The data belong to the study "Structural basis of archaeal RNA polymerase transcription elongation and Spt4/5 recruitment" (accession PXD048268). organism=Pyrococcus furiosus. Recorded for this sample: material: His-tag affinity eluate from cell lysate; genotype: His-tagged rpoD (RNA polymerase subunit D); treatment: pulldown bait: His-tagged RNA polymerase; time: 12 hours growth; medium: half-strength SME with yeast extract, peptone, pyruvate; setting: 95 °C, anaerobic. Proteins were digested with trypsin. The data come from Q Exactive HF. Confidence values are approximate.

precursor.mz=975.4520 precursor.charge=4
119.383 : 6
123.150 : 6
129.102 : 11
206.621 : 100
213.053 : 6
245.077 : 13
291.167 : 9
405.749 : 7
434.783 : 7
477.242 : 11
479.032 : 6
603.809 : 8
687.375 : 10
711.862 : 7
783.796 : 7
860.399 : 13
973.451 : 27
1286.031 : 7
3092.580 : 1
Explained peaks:
m/z 291.167: y3
m/z 477.242: y4
m/z 687.375: y6
m/z 860.399: y15^2
m/z 973.451: y17^2
m/z 245.077: b2
m/z 129.102: y1-H2O
ID: DEVEQM[Oxidation]LM[Oxidation]FAGVDITELPEPDKYDENGNPLWSGK
ID confidence: tentative, 60%